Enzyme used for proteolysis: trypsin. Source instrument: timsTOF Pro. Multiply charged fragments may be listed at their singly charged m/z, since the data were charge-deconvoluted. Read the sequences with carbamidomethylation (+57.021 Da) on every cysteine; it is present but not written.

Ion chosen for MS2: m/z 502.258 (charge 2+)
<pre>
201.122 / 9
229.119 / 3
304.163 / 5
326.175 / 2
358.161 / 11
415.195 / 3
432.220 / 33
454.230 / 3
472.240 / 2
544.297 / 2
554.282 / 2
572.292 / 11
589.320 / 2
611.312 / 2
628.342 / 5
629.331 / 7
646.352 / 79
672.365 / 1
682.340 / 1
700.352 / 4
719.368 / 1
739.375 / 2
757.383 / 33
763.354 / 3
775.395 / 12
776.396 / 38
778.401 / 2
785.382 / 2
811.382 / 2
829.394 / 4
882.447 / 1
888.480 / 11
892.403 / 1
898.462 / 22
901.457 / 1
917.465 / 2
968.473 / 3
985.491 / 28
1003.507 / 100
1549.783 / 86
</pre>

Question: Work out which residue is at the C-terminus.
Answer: R = arginine.

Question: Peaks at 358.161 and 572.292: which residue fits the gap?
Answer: Delta = 214.131; match: lysine (K) with hydroxyisobutyrylation (residue mass 214.132).

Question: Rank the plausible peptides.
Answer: DLEK[hydroxyisobutyryl]QER (confidence 0.90)

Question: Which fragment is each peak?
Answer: y(2) (304.16), y(3) (432.22), y(4) (646.35), y(5) (775.40), y(6) (888.48), b(2) (229.12), b(3) (358.16), b(4) (572.29), b(5) (700.35), b(6) (829.39), y(4)-H2O (628.34), y(4)-NH3 (629.33), y(5)-H2O (757.38), b(4)-H2O (554.28), b(5)-H2O (682.34), b(6)-H2O (811.38), a(2) (201.12), a(4) (544.30), prec (1003.51), internal EK[hydroxyisobutyryl]Q-H2O (454.23), internal EK[hydroxyisobutyryl]Q (472.24)

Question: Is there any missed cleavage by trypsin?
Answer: Missed cleavages: none.

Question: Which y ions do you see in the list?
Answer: y2, y3, y4, y5 and y6.

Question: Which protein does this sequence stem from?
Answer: Hypoxia up-regulated protein 1 (Hyou1, Q9JKR6), residues 730 to 736.